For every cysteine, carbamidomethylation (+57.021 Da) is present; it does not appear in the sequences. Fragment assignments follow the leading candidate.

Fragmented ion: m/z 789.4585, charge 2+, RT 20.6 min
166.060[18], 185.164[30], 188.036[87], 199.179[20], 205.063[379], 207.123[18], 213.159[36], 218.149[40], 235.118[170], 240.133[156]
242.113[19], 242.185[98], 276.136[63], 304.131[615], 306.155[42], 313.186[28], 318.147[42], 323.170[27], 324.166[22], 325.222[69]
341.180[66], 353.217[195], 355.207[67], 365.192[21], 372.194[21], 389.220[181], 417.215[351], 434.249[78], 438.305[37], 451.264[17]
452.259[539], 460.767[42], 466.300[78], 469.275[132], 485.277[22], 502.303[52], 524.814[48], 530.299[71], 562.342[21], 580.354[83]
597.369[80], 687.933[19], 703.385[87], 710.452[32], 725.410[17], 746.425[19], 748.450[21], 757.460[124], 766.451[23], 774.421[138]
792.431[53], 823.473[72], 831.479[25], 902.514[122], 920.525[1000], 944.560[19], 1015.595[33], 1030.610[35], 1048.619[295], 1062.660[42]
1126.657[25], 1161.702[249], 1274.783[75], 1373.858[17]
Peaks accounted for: 920.53 = y9, 304.13 = b3, 452.26 = y4, 205.06 = b2, 417.22 = b4, 1048.62 = y10, 1161.70 = y11, 353.22 = b4-CH4SO, 389.22 = a4, 235.12 = int PH, 240.13 = b3-CH4SO, 469.28 = int PGSVK, 757.46 = precursor-CH4SO++, 902.51 = y9-H2O, 242.19 = int IK, 580.35 = y5, 434.25 = y4-H2O, 466.30 = b5-CH4SO, 1274.78 = y12, 823.47 = y8, 530.30 = b5, 325.22 = int VKP, 355.21 = y3, 341.18 = int PGSV, 276.14 = a3, 502.30 = a5, 524.81 = y10++, 1062.66 = b11-CH4SO, 460.77 = y9++, 306.16 = int PHA, 218.15 = y2, 213.16 = int VI, 1030.61 = y10-H2O, 185.16 = int VI-CO, 1126.66 = b11, 766.45 = y7, 748.45 = y7-H2O, 242.11 = int PGS, 207.12 = int PH-CO, 1373.86 = y13
First choice: GM(ox)VIIKPGSVKPHAK
Estimated probability: 99%
Chemical formula: C71H124N20O18S
Precursor mass error: -6.3 ppm
Matched intensity: 87%
Backbone bonds with an ion: 11 of 14
Protein: Elongation factor Tu (tuf, A5FIJ9)
Position in protein: 291-305
Taxon: Flavobacterium johnsoniae
Observed mass: 1576.902 Da
Order not shown by the fragments: G1-M2, S9-V10, A14-K15

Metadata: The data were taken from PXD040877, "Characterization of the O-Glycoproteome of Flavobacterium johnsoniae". The sample comes from Flavobacterium johnsoniae UW101. Experimental condition: strain: UW101; material: soluble fraction; extract: SDS-PAGE gel bands, trypsin digest. The protease used was trypsin. Mass spectrometer used: Orbitrap Fusion Lumos.